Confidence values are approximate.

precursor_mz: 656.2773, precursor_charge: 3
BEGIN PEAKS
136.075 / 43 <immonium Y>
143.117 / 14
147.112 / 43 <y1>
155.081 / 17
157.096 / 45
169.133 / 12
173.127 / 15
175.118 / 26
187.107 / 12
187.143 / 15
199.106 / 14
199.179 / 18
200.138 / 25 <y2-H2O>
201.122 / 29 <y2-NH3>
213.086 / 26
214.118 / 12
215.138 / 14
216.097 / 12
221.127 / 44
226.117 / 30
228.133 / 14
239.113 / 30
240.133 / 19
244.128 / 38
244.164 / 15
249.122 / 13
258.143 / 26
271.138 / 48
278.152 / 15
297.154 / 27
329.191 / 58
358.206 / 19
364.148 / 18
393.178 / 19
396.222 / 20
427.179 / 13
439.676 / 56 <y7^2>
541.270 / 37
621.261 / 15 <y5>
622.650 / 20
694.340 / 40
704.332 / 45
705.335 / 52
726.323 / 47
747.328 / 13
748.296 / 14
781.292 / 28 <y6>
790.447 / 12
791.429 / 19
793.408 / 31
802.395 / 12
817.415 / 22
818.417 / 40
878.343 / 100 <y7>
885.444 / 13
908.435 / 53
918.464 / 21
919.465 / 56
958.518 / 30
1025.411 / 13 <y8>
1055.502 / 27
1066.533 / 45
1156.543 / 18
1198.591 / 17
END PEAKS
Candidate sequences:
1. GC(+57.02)TM(+15.99)YVTLFPC(+57.02)NEC(+57.02)AK (confidence 90%)
PTMs: carbamidomethylation on C2, oxidation on M4, carbamidomethylation on C11 and carbamidomethylation on C14
Theoretical neutral mass: 1965.8093 Da
Bond coverage: 5 of 15
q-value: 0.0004
Precursor neutral mass: 1965.810 Da
Order not fixed by the main ion series: G1-L8, N12-A15
Another precursor seems to contribute: GVTFDVTTVDMK/2 at m/z 656.83, with b2 157.096, b3 258.143, y2 278.152, y3 393.178, y6 694.340, y7 793.408, y8 908.435, y9 1055.502, y10 1156.543

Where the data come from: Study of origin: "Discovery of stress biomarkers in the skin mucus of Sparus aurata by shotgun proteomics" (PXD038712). Organism(s): Sparus aurata. Protease used: trypsin. Instrument used: Q Exactive.